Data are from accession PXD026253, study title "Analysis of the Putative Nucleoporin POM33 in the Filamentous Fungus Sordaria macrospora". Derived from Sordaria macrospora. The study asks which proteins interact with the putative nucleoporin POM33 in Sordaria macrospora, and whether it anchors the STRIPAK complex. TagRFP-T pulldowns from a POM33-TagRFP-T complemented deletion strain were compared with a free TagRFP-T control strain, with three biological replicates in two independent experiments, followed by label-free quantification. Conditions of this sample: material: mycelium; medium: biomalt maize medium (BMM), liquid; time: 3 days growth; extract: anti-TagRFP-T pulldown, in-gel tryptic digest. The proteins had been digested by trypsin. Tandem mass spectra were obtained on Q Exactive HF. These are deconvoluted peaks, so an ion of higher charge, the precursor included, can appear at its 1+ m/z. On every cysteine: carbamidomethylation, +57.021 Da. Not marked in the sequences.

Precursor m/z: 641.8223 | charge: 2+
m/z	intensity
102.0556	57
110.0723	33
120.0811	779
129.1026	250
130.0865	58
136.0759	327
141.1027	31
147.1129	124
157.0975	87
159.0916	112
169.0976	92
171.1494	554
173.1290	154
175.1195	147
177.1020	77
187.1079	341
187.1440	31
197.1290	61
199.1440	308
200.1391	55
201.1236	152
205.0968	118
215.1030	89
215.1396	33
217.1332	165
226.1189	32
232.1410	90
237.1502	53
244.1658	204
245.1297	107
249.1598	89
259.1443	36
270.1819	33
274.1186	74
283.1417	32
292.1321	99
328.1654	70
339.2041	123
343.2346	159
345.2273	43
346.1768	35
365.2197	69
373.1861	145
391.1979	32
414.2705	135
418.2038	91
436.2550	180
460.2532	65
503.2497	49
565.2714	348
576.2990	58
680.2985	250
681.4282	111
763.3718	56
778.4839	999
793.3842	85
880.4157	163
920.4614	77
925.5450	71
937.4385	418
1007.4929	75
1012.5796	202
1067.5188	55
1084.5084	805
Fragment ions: 175.1195 (y1 +R); 232.1410 (y2 +G); 418.2038 (y4 +GE); 565.2714 (y5 +F); 680.2985 (y6 +D); 793.3842 (y7 +L); 880.4157 (y8 +S); 937.4385 (y9 +G); 1084.5084 (y10 +F); 199.1440 (b2 +VV); 171.1494 (a2); 173.1290 (SL-CO internal); 177.1020 (FG-CO internal); 201.1236 (SL internal); 205.0968 (FG internal); 391.1979 (VFGS internal); 102.0556 (immonium E); 120.0811 (immonium F)
Interpretation: VVFGSLDFGEGR
Reliability: 0.99
Theoretical neutral mass: 1281.6354 Da; Error: -4.1 ppm; Share of listed intensity explained: 46%; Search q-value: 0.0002; Protein: Uncharacterized protein (SMACR_06173, A0A8S8ZRD5); Protein positions: 101-112; Residues whose order the peaks leave open: G9-E10